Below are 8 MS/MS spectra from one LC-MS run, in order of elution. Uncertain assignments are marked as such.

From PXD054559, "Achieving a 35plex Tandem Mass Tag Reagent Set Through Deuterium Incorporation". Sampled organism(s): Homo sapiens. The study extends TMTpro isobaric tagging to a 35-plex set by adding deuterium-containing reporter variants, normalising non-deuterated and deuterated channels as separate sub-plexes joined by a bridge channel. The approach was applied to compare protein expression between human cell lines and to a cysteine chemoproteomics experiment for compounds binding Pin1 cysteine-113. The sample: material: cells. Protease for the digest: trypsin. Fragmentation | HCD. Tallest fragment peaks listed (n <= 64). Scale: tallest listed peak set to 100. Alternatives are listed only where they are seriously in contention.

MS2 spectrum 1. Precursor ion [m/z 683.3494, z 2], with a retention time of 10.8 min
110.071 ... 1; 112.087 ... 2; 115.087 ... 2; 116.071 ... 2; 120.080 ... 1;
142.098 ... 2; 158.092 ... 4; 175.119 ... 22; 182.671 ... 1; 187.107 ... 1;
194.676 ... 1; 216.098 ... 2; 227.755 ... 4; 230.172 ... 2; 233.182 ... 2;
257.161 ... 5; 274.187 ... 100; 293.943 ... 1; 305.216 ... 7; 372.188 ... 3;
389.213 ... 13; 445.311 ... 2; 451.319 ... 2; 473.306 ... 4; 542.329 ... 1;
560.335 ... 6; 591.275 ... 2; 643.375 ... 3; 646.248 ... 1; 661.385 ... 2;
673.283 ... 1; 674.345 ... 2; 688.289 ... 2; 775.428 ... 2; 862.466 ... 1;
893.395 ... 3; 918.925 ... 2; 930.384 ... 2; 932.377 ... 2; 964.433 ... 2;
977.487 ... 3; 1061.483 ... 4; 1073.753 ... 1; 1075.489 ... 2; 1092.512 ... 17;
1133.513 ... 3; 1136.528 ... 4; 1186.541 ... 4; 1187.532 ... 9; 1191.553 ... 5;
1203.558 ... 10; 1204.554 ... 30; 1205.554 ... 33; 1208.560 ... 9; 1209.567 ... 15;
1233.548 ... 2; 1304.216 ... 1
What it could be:
1. [TMTpro]-PASTNSDDVR (prob. 99%)
Formula: C49[13C]7H93N15[15N]2O22
Calculated mass: 1364.6857 Da
Order not fixed by the main ion series: none
Fragment matches:
y(2) 274.187
y(1) 175.119
b(8) 1092.512
y(3) 389.213
intact tag 305.216
b(3) 560.335
y(2)-NH3 257.161
b(2) 473.306
y(1)-NH3 158.092
b(7) 977.487
y(8) 893.395
y(3)-NH3 372.188
b(4)-H2O 643.375
b(4) 661.385
b(5) 775.428
immonium R-NH3 112.087
a(2) 445.311
y(5) 591.275
b(8)-NH3 1075.489
prec-H2O++ 674.345
y(9) 964.433
y(6)-NH3 688.289
int. TN 216.098
b(6) 862.466
b(3)-H2O 542.329

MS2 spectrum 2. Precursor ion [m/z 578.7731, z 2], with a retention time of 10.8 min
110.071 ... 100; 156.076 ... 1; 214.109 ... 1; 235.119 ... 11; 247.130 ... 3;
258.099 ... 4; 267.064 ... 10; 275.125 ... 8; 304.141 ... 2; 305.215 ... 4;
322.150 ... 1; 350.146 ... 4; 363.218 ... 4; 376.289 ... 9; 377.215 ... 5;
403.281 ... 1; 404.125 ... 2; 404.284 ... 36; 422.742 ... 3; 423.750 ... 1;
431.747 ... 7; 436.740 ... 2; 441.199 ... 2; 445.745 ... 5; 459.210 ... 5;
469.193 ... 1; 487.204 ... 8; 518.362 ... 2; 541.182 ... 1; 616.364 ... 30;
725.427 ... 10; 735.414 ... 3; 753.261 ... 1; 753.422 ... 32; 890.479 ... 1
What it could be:
1. [TMTpro]-VPDHHPC[Trioxidation] (prob. 80%)
2. none of these (prob. 20%)
Fragment matches:
immonium H 110.071
b(1) 404.284
b(4) 753.422
b(3) 616.364
int. HP 235.119
y(2) 267.064
a(4) 725.427
a(1) 376.289
int. HH 275.125
int. PDHH 487.204
b(4)++ 377.215
b(5)++ 445.745
int. PDH 350.146
intact tag 305.215
int. HH-CO 247.130
b(4)-H2O 735.414
b(5)-H2O++ 436.740
y(3) 404.125
y(6) 753.261
y(4) 541.182
b(5) 890.479

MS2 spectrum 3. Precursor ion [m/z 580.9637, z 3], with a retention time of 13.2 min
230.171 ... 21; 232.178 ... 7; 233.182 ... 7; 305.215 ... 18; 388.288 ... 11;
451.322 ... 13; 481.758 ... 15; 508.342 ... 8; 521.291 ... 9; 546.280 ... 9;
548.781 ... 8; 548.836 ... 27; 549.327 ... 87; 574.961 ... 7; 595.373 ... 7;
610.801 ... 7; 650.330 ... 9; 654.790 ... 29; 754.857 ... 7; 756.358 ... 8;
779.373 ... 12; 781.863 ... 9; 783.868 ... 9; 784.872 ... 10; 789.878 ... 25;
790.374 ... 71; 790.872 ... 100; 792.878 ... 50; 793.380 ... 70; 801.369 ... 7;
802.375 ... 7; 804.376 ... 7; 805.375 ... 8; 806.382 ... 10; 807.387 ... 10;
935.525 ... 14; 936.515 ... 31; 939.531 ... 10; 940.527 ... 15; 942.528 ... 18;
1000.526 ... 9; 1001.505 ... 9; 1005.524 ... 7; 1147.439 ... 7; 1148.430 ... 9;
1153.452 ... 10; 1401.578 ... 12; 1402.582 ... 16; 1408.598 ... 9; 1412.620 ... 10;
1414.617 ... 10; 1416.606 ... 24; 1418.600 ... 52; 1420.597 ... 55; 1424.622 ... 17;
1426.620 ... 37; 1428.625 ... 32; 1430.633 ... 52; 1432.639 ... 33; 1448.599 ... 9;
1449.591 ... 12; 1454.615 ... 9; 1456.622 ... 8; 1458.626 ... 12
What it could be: no reliable match

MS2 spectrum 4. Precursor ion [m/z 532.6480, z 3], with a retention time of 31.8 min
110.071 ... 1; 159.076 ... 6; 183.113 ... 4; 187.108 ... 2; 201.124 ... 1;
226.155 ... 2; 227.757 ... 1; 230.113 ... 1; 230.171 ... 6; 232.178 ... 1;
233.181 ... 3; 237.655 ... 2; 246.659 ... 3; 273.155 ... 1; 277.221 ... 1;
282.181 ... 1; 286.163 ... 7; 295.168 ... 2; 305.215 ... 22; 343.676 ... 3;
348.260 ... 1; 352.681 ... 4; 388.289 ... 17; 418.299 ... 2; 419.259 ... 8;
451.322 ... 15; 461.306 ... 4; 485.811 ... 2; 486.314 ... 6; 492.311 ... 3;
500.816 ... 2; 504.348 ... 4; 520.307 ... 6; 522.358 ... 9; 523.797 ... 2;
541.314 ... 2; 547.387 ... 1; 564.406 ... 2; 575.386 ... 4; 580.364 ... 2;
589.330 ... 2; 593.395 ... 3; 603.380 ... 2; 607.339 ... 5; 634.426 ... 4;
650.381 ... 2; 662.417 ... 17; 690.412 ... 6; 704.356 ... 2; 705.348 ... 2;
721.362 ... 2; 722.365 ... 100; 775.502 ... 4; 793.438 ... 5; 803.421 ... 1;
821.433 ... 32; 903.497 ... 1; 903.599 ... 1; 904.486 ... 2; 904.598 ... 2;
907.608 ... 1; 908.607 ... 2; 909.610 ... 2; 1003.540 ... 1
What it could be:
1. [TMTpro]-NTSDVIS[Dehydrated]AAK[TMTpro] (prob. 90%)
Formula: C57[13C]14H120N14[15N]4O22
Calculated mass: 1594.9176 Da
Order not fixed by the main ion series: none
Fragment matches:
b(4) 722.365
b(5) 821.433
intact tag 305.215
y(4) 662.417
y(1) 451.322
y(2) 522.358
b(1) 419.259
b(2) 520.307
a(5) 793.438
b(3) 607.339
y(3)-H2O 575.386
int. IS[Dehydrated] 183.113
y(2)-H2O 504.348
y(5) 775.502
a(2) 492.311
y(3) 593.395
b(4)-H2O 704.356
b(5)-H2O 803.421
int. VIS[Dehydrated] 282.181
b(7) 1003.540

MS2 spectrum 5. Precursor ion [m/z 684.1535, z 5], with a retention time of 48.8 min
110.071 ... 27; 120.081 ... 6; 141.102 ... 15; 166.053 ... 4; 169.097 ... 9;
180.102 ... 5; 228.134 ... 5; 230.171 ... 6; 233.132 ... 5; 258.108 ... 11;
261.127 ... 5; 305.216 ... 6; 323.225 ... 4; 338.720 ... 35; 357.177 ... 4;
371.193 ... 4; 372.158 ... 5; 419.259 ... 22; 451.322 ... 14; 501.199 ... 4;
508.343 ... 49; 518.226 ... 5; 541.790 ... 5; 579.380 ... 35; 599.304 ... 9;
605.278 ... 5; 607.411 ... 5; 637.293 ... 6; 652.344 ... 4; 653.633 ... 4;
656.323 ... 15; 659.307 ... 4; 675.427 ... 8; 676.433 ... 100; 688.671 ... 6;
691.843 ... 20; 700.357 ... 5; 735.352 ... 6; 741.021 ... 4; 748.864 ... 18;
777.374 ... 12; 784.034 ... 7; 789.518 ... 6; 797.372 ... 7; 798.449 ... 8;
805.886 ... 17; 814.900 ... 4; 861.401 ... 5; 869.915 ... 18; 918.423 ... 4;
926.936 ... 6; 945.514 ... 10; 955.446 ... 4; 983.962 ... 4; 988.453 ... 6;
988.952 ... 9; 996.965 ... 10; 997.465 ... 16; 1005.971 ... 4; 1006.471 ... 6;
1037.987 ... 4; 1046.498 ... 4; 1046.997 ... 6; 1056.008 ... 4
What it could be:
1. [TMTpro]-GGPPGQFHDNANGGQNGTVQEIM[Oxidation]IPAGK[TMTpro] as its M+1 isotope (prob. 98%)
Formula: C134[13C]14H233N39[15N]4O47S
Calculated mass: 3414.7236 Da
Order not fixed by the main ion series: G1-G2, P3-Q6, V19-M23
Fragment matches:
y(4) 676.433
y(2) 508.343
y(4)++ 338.720
y(3) 579.380
immonium H 110.071
b(2) 419.259
b(11)++ 691.843
b(12)++ 748.864
b(15)++ 869.915
b(14)++ 805.886
b(18)-NH3++ 997.465
int. PA-CO 141.102
b(10)++ 656.323
y(1) 451.322
b(13)++ 777.374
int. QE 258.108
b(18)-H2O++ 996.965
b(7) 945.514
b(9)++ 599.304
int. PA 169.097
b(6) 798.449
b(14)-NH3++ 797.372
y(5) 789.518
b(16)++ 926.936
b(19)-NH3++ 1046.997
b(18)++ iso1 1006.471
immonium F 120.081
intact tag 305.216
b(15)-NH3++ 861.401
int. IM[Oxidation] 261.127
int. QEIM[Oxidation] 518.226
int. VQ 228.134
int. IM[Oxidation]-CO 233.132
b(8)++ 541.790
int. QEI 371.193
int. VQE 357.177
b(17)++ 955.446
b(18)++ 1005.971
b(19)-H2O++ 1046.498
b(16)-NH3++ 918.423

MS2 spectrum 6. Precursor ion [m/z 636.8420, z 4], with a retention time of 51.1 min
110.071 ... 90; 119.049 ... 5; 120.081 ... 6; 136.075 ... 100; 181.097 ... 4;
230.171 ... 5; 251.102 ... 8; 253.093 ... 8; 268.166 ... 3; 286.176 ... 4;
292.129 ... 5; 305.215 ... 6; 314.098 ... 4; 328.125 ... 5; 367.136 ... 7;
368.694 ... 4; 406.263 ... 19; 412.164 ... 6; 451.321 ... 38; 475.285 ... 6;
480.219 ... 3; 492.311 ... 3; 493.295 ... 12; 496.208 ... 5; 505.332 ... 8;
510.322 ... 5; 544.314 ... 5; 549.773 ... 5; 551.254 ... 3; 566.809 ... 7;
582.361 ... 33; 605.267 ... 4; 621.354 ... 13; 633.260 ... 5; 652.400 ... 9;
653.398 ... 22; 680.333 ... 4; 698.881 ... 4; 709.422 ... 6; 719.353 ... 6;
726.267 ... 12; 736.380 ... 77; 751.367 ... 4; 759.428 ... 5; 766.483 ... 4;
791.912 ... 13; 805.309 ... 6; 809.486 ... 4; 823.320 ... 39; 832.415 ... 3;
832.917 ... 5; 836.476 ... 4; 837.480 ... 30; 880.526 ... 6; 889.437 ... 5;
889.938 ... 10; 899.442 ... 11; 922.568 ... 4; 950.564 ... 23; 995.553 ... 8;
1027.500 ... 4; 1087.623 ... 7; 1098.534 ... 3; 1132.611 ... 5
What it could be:
1. [TMTpro]-TSQDYQALTVHDNLAMK[TMTpro] as its M+1 isotope (prob. 99%)
Formula: C98[13C]14H181N25[15N]4O35S
Calculated mass: 2542.3347 Da
Order not fixed by the main ion series: L8-V10
Fragment matches:
immonium Y 136.075
immonium H 110.071
b(4) 736.380
y(1) 451.321
y(2) 582.361
y(3) 653.398
b(1) 406.263
b(3) 621.354
b(2) 493.295
b(5) 899.442
b(13)++ iso1 889.938
int. HD 253.093
y(6) 995.553
y(7)++ 566.809
int. HDN 367.136
b(2)-H2O 475.285
b(4)-NH3 719.353
intact tag 305.215
y(5) 880.526
int. YQ 292.129
y(7) 1132.611
b(12)++ iso1 832.917
b(13)++ 889.437
int. ALT 286.176
y(4) 766.483
b(6) 1027.500
int. HDNL 480.219
int. ALT-H2O 268.166
b(7) 1098.534
b(12)++ 832.415

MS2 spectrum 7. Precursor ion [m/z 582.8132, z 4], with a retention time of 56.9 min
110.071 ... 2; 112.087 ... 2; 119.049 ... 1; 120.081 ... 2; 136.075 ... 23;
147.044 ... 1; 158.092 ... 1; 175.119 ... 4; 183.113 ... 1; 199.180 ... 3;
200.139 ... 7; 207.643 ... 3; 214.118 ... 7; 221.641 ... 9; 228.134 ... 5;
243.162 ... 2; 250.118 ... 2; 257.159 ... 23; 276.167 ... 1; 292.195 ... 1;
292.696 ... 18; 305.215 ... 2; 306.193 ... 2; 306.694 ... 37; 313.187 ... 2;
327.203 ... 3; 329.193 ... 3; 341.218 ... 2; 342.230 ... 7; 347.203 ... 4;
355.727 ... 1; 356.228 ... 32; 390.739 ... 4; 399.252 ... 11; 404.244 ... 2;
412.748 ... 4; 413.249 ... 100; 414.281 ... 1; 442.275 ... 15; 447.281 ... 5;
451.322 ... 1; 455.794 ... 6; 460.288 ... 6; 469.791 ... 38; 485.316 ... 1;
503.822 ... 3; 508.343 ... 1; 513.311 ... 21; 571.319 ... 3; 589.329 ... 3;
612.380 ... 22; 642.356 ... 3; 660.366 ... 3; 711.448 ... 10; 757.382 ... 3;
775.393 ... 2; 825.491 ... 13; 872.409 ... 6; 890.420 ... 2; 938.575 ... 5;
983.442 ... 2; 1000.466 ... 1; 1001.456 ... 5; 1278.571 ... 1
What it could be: unknown

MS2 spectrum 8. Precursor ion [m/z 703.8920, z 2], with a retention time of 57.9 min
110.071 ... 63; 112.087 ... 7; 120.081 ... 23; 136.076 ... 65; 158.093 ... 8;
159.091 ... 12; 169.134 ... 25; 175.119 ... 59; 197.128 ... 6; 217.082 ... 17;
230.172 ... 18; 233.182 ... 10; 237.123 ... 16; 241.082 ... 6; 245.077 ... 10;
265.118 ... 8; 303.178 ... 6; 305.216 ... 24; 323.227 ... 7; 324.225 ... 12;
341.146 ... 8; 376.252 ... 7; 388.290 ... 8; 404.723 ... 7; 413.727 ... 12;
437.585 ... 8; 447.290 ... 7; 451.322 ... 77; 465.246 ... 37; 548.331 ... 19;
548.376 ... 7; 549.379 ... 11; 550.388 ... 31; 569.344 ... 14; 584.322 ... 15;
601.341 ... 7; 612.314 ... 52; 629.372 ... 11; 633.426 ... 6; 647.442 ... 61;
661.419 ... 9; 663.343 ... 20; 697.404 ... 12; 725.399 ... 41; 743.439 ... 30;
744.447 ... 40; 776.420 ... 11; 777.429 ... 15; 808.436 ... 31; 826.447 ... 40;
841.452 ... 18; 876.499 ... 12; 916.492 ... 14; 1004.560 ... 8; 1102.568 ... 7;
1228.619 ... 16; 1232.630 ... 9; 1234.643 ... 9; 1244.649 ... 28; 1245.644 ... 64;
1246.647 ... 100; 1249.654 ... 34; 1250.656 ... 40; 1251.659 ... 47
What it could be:
1. [TMTpro]-WGDLVQVER as its M+1 isotope (prob. 40%)
2. none of these (prob. 60%)
Fragment matches:
y(1) 175.119
y(6) iso1 744.447
y(6) 743.439
intact tag 305.216
b(3) 663.343
y(7)-NH3 841.452
b(4) iso1 777.429
immonium W 159.091
b(4) 776.420
y(1)-NH3 158.093
immonium R-NH3 112.087